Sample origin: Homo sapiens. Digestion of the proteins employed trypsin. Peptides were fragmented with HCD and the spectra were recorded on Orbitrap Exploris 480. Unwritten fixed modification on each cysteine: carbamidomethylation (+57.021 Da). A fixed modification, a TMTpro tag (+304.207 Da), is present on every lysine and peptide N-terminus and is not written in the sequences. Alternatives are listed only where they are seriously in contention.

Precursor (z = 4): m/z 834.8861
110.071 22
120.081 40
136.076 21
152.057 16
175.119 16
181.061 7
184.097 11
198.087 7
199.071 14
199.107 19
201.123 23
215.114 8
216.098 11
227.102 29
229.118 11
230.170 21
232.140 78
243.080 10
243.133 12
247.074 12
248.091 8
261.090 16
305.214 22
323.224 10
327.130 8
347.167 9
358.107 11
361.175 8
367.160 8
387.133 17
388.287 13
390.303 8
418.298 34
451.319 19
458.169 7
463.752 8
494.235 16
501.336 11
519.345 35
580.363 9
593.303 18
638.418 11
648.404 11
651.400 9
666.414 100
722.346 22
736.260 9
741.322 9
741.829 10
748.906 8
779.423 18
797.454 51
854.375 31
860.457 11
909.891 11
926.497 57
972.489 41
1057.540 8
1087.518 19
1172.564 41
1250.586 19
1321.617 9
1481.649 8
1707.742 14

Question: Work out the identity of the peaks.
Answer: 666.414 = b3, 232.140 = y2, 926.497 = b5, 797.454 = b4, 1172.564 = b7, 972.489 = y8, 120.081 = immonium F, 519.345 = b2, 418.298 = b1, 854.375 = y14^2, 227.102 = internal PE, 201.123 = internal DI-CO, 722.346 = y6, 110.071 = immonium H, 305.214 = intact tag, 136.076 = immonium Y, 199.107 = internal PE-CO, 1250.586 = y10, 1087.518 = y9, 593.303 = y5, 387.133 = internal PEC, 261.090 = internal ME, 175.119 = y1, 494.235 = y4, 1707.742 = y14, 247.074 = internal MD, 243.133 = internal IE, 648.404 = b3-H2O, 638.418 = a3, 216.098 = internal SQ, 909.891 = y15-NH3^2, 501.336 = b2-H2O, 229.118 = internal DI, 243.080 = internal ME-H2O, 741.829 = y12^2+i, 1321.617 = y11, 741.322 = y12^2, 347.167 = y3, 736.260 = internal PECAYD, 1481.649 = y12, 390.303 = a1, 1057.540 = b6, 215.114 = y2-NH3, 458.169 = internal PECA, 198.087 = internal SQ-H2O

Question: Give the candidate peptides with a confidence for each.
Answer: LTFMEMDIESQPECAYDHLEVFDGR, 0.99